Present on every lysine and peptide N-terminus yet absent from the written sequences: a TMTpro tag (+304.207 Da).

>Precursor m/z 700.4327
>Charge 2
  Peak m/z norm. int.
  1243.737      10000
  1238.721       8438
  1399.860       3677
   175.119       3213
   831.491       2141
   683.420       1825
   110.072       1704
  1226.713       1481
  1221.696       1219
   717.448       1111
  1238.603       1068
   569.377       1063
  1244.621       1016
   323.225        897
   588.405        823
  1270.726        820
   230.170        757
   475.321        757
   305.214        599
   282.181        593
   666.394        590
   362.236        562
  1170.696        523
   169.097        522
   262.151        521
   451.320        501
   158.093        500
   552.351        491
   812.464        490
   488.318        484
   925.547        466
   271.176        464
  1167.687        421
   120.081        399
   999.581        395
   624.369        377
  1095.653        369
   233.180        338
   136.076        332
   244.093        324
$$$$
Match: GLIENPALLR
Reliability: confident
Elemental formula: C57[13C]7H111N15[15N]2O17 | Calculated mass: 1398.8519 Da | Mass error: -0.8 ppm | Backbone bonds with an ion: 7 of 9 | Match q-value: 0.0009 | Source protein: NADH dehydrogenase [ubiquinone] 1 beta subcomplex subunit 4 (NDUFB4, O95168) | Protein's organism: Homo sapiens
Ions assigned:
158.09: y1-NH3
175.12: y1
271.18: y2-NH3
282.18: PAL internal
305.21: whole tag
362.24: b1
475.32: b2
552.35: y5-NH3
569.38: y5
588.41: b3
666.39: y6-NH3
683.42: y6
717.45: b4
812.46: y7
831.49: b5
925.55: y8
999.58: b7
1399.86: p

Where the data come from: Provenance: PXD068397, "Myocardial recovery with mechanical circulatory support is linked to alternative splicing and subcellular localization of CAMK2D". Species: Homo sapiens. Proteins were proteolysed with trypsin. Measurements were performed with Q Exactive HF-X as the instrument. The peak lists were processed by MaxQuant, which moves fragments of known charge to their 1+ m/z.